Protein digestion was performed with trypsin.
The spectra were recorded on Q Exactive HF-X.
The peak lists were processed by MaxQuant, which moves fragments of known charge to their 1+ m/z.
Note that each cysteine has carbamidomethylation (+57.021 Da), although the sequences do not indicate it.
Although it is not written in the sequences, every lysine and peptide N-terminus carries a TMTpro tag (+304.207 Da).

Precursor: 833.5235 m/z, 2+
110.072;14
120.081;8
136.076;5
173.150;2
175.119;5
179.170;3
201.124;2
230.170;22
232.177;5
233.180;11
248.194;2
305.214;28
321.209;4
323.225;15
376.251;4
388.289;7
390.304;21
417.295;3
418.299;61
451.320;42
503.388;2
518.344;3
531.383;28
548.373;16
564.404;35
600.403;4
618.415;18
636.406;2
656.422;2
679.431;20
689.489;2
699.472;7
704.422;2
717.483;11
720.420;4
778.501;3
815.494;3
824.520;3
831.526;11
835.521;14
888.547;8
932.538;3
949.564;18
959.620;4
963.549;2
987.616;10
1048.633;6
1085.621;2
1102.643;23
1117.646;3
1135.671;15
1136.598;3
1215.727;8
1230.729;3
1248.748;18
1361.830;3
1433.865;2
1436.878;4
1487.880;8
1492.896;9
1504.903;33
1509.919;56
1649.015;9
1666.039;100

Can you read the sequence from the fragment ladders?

The precursor ion (m/z 833.5235, charge 2+) has a neutral mass of 1665.032 Da.

y ladder from the C-terminus, baseline water + proton = 19.018:
y1 451.320: +432.302 = K(+304.21)
y2 564.404: +113.084 = L/I
y3 679.431: +115.027 = D
y4 778.501: +99.070 = V
y5 835.521: +57.020 = G
y6 949.564: +114.043 = N
y7 1048.633: +99.069 = V
y8 1135.671: +87.038 = S
y9 1248.748: +113.077 = L/I
Whole peptide (MH+) minus the last y ion: 417.29 = L/I with the terminal +304.21

b-ion series, N-terminus onward, starting at 1.007 (a proton):
b1 418.299: +417.292 = L/I with the terminal +304.21
b2 531.383: +113.084 = L/I
b3 618.415: +87.032 = S
b4 717.483: +99.068 = V
b5 831.526: +114.043 = N
b6 888.547: +57.021 = G
b7 987.616: +99.069 = V
b8 1102.643: +115.027 = D
b9 1215.727: +113.084 = L/I
From the last b ion to the whole peptide (MH+, less water): 432.30 = K(+304.21)

The peptide assignment is IISVNGVDLK, for which the calculated mass is 1665.032 Da. The masses do not tell L from I, so that choice is not read from the ladders.

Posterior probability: 99%
Fragment ions:
mz,ion
201.124,int IS
305.214,cleaved tag
390.304,a1
418.299,b1
451.320,y1
503.388,a2
531.383,b2
564.404,y2
600.403,b3-H2O
618.415,b3
679.431,y3
689.489,a4
699.472,b4-H2O
717.483,b4
778.501,y4
824.520,prec-H2O++
831.526,b5
835.521,y5
888.547,b6
932.538,y6-NH3
949.564,y6
959.620,a7
987.616,b7
1048.633,y7
1085.621,b8-NH3
1102.643,b8
1117.646,y8-H2O
1135.671,y8
1215.727,b9
1230.729,y9-H2O
1248.748,y9
1666.039,prec